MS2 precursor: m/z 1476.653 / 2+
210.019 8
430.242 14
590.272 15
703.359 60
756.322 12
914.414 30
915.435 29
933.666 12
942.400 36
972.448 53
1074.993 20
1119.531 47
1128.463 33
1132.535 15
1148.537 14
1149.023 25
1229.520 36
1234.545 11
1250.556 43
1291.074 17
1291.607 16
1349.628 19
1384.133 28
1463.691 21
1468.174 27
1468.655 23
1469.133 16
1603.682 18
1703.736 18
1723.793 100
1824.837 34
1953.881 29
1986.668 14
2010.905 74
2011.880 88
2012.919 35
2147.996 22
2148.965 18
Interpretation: ADADLGDFHGETPYNVMFGPDIC(cam)GPTR - 0.99
Modified residues: carbamidomethylation on C23; Formula: C128H186N34O43S2; Bond coverage: 14 of 26; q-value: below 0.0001; Neutral mass: 2951.291 Da
Peak labels:
* 430.242 = y4
* 590.272 = y5
* 703.359 = y6
* 915.435 = y8
* 942.400 = b9
* 972.448 = y9
* 1119.531 = y10
* 1128.463 = b11
* 1229.520 = b12
* 1250.556 = y11
* 1349.628 = y12
* 1463.691 = y13
* 1603.682 = b15
* 1723.793 = y15
* 1824.837 = y16
* 1953.881 = y17
* 2010.905 = y18
* 2147.996 = y19

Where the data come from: The proteins had been digested by trypsin. Acquired with HCD fragmentation.